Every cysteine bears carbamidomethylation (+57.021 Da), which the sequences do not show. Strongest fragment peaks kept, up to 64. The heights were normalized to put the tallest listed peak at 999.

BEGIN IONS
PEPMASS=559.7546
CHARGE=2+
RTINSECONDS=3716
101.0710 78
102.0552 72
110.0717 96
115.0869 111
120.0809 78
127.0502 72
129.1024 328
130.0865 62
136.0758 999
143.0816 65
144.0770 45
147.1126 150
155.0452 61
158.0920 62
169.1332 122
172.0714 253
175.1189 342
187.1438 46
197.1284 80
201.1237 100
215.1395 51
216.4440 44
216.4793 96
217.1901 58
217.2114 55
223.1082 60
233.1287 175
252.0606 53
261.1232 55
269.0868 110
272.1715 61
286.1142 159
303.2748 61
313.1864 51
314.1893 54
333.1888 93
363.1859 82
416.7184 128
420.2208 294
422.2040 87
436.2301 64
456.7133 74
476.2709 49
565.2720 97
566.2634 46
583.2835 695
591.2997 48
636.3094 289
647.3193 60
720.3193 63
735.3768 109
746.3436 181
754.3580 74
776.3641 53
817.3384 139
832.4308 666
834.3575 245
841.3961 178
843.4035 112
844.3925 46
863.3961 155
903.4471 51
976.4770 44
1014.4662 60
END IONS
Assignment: GGYSYDISEK [0.95]
PTMs: none; Monoisotopic mass: 1117.4928 Da; Error: +1.7 ppm; Explained intensity: 24%; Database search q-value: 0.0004
Assigned peaks: y1+ 147.1126, y3+ 363.1859, y4+ 476.2709, y5+ 591.2997, y6+ 754.3580, y7+ 841.3961, y1-H2O+ 129.1024, y1-NH3+ 130.0865, imm(E) 102.0552, imm(Y) 136.0758

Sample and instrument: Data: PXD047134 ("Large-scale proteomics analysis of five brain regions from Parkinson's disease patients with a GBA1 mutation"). This sample is of Homo sapiens origin. Recorded for this sample: material: brain tissue; clinical group: control. Proteins were subjected to digestion with trypsin. Spectra were recorded on Q Exactive HF using HCD fragmentation.